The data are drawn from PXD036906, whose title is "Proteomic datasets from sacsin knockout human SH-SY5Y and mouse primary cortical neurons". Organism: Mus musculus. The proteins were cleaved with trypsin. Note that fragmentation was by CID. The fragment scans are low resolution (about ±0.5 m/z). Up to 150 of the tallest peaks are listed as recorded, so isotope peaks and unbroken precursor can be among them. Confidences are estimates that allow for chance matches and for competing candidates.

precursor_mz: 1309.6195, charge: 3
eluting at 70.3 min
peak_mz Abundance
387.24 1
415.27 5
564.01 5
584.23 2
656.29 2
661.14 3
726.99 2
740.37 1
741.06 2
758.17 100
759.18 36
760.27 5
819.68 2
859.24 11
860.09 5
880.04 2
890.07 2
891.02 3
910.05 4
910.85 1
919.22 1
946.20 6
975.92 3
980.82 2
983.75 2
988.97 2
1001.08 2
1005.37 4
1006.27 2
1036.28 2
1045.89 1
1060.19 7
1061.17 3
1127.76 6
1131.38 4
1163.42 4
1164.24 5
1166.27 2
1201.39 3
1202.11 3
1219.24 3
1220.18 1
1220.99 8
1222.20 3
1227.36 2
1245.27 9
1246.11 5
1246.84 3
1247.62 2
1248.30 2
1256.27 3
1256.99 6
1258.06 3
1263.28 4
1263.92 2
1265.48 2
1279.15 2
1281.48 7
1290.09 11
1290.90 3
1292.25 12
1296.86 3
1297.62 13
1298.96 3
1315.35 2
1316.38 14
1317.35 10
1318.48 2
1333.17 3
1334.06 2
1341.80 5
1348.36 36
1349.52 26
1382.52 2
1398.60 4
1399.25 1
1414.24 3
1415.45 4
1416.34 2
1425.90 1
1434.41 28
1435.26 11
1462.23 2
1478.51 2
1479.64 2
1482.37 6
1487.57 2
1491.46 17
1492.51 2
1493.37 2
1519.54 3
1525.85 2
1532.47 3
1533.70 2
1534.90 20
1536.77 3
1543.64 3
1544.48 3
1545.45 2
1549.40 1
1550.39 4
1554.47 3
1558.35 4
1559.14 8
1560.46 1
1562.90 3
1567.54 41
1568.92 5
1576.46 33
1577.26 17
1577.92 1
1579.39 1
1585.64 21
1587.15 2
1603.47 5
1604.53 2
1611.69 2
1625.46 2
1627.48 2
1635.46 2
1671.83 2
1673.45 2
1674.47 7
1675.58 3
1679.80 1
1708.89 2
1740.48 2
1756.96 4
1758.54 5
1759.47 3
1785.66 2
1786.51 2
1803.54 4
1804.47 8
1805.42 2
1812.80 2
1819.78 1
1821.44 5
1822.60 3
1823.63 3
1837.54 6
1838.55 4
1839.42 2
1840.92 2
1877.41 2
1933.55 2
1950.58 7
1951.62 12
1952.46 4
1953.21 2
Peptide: [+229.1629]-GQPGSAYDGTGQPSAAYLSMSQGAVANANSTPPPYER 0.99
Modified residues: a TMT 6/10/11-plex tag on the N-terminus | Calculated mass: 3925.8380 Da | Precursor mass error: -0.3 ppm | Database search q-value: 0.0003 | Source protein: RNA-binding protein 14 (Rbm14, Q8C2Q3) | Location: 542-578 | Taxon: Mus musculus | Measured neutral mass: 3925.837 Da | Order not fixed by the main ion series: G1-D8, G9-T10, G11-Q12, P13-S14, S19-M20, S21-Q22, G23-A24, P34-R37
Annotated peaks: y4 (564.01), y5 (661.14), y6 (758.17), y6 iso1 (759.18), y7 (859.24), y7 iso1 (860.09), y8 (946.20), b8 (1005.37), b8 iso1 (1006.27), y9 (1060.19), y9 iso1 (1061.17), y10 (1131.38), b10 (1163.42), y11-H2O (1227.36), y11 (1245.27), y11 iso1 (1246.11), y25^2 (1290.09), y12 (1316.38), y12 iso1 (1317.35), b12 (1348.36), b12 iso1 (1349.52), y13 (1415.45), y13 iso1 (1416.34), b28^2 (1434.41), b29^2 (1491.46), b14 (1532.47), b30^2 (1534.90), y15 (1543.64), y15 iso1 (1544.48), b31-H2O^2 (1576.46), b15-H2O or b31^2 (1585.64), b15 (1603.47), b15 iso1 (1604.53), b16 (1674.47), b16 iso1 (1675.58), y17 (1758.54), y17 iso1 (1759.47), b17 (1837.54), b17 iso1 (1838.55), b18 (1950.58)